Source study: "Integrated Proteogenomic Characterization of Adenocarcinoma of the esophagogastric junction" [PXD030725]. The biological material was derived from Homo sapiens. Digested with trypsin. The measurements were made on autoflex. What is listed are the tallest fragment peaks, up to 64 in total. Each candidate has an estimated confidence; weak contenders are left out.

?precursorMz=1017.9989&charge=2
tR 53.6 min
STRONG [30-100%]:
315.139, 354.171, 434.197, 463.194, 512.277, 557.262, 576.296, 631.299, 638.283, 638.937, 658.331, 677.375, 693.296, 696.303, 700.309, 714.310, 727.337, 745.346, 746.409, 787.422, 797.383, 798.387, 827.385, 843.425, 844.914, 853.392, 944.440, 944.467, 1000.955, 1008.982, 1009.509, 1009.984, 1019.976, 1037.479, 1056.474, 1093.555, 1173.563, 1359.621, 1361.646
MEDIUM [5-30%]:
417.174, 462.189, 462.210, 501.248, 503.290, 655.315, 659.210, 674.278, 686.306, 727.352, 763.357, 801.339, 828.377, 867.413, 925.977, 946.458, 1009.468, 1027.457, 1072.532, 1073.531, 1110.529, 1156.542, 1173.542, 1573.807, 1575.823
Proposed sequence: ANFELTSVTQFAAHQENK (prob. 90%)
Modifications: none | Molecular formula: C89H135N25O30 | Monoisotopic mass: 2033.9807 Da | Precursor error: +1.3 ppm | Share of listed intensity explained: 31% | Cleavages seen: 7 of 17 | Protein: DCC-interacting protein 13-beta (APPL2, Q8NEU8) | Location: 556-573 | Species: Homo sapiens | Observed mass: 2033.983 Da
Peaks accounted for: b3-18 at 315.139, b4 at 462.189, b5-18 at 557.262, y5-17 at 638.283, y5 at 655.315, b6-18 at 658.331, b7-18 at 745.346, b7 at 763.357, y7 at 797.383, y15-17^2 at 843.425, y8 at 944.467, b9-17 at 946.458, precursor-18^2 at 1008.982, precursor-17^2 at 1009.468, y9 at 1072.532, b10-18 at 1073.531, y10-17 at 1156.542, y10 at 1173.563, y14 at 1573.807